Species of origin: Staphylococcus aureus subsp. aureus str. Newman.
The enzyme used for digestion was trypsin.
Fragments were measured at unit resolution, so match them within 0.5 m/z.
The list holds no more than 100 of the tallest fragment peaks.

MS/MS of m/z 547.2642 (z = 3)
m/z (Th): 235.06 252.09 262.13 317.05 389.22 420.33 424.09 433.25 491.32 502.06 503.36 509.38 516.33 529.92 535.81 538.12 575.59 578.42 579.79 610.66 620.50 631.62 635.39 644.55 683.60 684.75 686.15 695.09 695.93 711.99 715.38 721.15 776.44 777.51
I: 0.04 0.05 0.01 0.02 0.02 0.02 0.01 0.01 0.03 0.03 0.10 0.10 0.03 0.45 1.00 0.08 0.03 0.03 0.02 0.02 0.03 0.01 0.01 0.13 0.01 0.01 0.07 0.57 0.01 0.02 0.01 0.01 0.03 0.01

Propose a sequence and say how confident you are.
NHTERPEGVEAGTSR
P(correct): 99%

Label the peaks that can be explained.
- y5, 491.32
- y6 +E, 620.50
- y8 +GV, 776.44
- y11 2+ +RPE, 579.79
- y12 2+ +E, 644.55
- y13 2+ +T, 695.09
- y14 3+ +H, 509.38
- b2 +NH, 252.09
- b10 2+, 575.59
- y14-H2O 3+, 503.36
- b2-NH3, 235.06
- y8 iso1, 777.51

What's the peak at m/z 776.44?
Ion y8 is the peak at m/z 776.44: the last 8 residues (GVEAGTSR), charge 1+.

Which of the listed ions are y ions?
y5, y6, y8, y11, y12, y13 and y14.

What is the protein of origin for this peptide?
UDP-N-acetylglucosamine 2-epimerase (non-hydrolyzing) (capP, A0A0H3KDG3), residues 311 to 325.

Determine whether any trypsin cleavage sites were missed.
None present.